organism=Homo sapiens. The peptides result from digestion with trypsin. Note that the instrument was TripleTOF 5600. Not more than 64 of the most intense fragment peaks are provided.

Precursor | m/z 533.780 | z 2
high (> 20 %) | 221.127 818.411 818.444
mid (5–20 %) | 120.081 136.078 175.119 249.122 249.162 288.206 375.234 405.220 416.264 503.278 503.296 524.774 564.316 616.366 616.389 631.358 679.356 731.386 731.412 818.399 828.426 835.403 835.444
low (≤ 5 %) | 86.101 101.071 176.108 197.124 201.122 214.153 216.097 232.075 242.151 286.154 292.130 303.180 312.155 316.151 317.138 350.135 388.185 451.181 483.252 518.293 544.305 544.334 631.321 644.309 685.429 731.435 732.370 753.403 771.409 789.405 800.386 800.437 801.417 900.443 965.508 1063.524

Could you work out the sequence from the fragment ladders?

Neutral precursor mass: 1065.545 Da, from m/z 533.780 at charge 2+.

The y series goes from the C-terminus, and its starting value is water plus a proton (19.018):
y1 175.119: +156.101 = R
y2 288.206: +113.087 = L/I
y3 375.234: +87.028 = S
y4 503.296: +128.062 = Q
y5 616.389: +113.093 = L/I
y6 731.412: +115.023 = D
y7 818.444: +87.032 = S
y8 965.508: +147.064 = F
Taking the last y ion from MH+ leaves 101.04 = T

b fragments, read from the N-terminus, starting with one proton (1.007):
b2 249.122: +248.115 = perhaps F + T (order unknown)
b4 451.181: +202.059 = perhaps A + M, or D + S (order unknown)

The matching sequence is TFSDLQSLR, which has a calculated mass of 1065.545 Da. The ladders do not distinguish L from I.

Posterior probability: 99%
Peak identities: 101.071 (imm. Q) | 120.081 (imm. F) | 175.119 (y1) | 216.097 (int(QS)) | 221.127 (a2) | 242.151 (int(LQ)) | 249.122 (b2) | 288.206 (y2) | 316.151 (int(SDL)) | 350.135 (int(FSD)) | 375.234 (y3) | 451.181 (b4) | 483.252 (y8 2+) | 503.296 (y4) | 524.774 (precursor-H2O 2+) | 616.389 (y5) | 731.412 (y6) | 800.437 (y7-H2O) | 801.417 (y7-NH3) | 818.444 (y7) | 965.508 (y8)